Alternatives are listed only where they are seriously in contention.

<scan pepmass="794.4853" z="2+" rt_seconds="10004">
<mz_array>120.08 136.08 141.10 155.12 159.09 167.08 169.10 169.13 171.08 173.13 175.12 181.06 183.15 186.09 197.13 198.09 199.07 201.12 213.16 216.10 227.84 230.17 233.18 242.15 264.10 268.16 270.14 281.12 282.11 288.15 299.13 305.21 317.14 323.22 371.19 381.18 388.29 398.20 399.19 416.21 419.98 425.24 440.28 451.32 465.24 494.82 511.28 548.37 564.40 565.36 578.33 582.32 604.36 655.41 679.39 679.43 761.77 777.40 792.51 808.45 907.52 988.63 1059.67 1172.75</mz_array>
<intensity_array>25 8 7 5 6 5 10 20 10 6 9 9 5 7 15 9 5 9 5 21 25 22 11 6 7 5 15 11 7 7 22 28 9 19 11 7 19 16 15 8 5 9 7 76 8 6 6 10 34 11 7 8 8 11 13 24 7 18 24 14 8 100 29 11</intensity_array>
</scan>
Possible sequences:
1. QSTVLAPVIDLK[TMTpro] - 99%
Formula: C66[13C]7H127N15[15N]2O21
Calculated mass: 1586.9568 Da
Matched intensity: 61%
From protein: Splicing factor 45 (RBM17, Q96I25)
Position in protein: 47-58
What each peak is:
141.10  internal AP-CO
169.10  internal AP
169.13  internal PV-CO
173.13  internal TV-CO
197.13  internal PV
198.09  b2-H2O
199.07  b2-NH3
201.12  internal TV
213.16  internal VL
216.10  b2
268.16  internal APV
270.14  internal STV-H2O
288.15  internal STV
299.13  b3-H2O
305.21  tag ion
317.14  b3
398.20  b4-H2O
399.19  b4-NH3
416.21  b4
425.24  internal PVID
451.32  y1
494.82  y6^2
511.28  b5-H2O
564.40  y2
582.32  b6-H2O
679.43  y3
792.51  y4
988.63  y6
1059.67  y7
1172.75  y8

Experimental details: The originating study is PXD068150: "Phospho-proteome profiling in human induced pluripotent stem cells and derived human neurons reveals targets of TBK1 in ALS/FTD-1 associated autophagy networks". Derived from Homo sapiens. Cell pellets lysed in guanidine HCl, reduced, alkylated, LysC/trypsin digested, TMTpro 18-plex labelled and pooled; TiO2 phosphopeptide enrichment with flow-through kept; high-pH reversed-phase fractionation; Orbitrap LC-MS/MS with HCD MS2. The sample: method: TMTpro 18-plex, Orbitrap HCD MS2. Protease used: trypsin. Fragmentation used: HCD.